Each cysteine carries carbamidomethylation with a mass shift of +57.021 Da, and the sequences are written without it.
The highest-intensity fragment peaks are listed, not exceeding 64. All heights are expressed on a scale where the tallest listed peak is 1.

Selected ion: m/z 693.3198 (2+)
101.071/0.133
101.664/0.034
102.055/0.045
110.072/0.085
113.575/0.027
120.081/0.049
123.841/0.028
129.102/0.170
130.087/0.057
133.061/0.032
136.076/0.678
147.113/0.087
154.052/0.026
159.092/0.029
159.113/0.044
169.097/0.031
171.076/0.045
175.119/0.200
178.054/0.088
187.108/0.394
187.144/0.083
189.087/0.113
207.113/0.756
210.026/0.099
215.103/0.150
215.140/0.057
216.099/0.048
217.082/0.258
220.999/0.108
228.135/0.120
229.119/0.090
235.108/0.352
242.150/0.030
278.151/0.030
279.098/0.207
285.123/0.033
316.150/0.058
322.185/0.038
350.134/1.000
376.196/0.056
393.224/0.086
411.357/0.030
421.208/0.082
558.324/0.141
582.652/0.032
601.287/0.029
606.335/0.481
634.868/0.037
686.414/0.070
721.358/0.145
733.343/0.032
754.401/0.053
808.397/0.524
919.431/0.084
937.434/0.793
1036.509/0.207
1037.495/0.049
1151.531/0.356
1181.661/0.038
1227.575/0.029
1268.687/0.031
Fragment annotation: 350.134 (b(3)), 937.434 (y(9)), 207.113 (a(2)), 136.076 (Y immonium), 808.397 (y(8)), 606.335 (y(6)), 187.108 (int DV-CO), 1151.531 (y(11)), 235.108 (b(2)), 217.082 (int ES), 1036.509 (y(10)), 279.098 (int YD), 175.119 (y(1)), 215.103 (int DV), 721.358 (y(7)), 228.135 (int GVA), 189.087 (int ES-CO), 229.119 (int VE), 393.224 (y(3)), 919.431 (y(9)-H2O), 316.150 (int VES), 376.196 (y(3)-NH3), 120.081 (F immonium), 102.055 (E immonium), 322.185 (y(2))
Leading candidate: AYDVESDGGVAFR (99%)
Modified residues: none | Formula: C60H88N16O22 | Calculated mass: 1384.6259 Da | Error: -0.6 ppm | Share of listed intensity explained: 78% | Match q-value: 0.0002 | Neutral mass: 1384.625 Da | Order not shown by the fragments: A1-Y2, G8-V10

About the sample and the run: Protease used: trypsin. What were the spectra measured on? Orbitrap Fusion. Where isotope peaks gave a fragment's charge, it was converted to its singly charged m/z.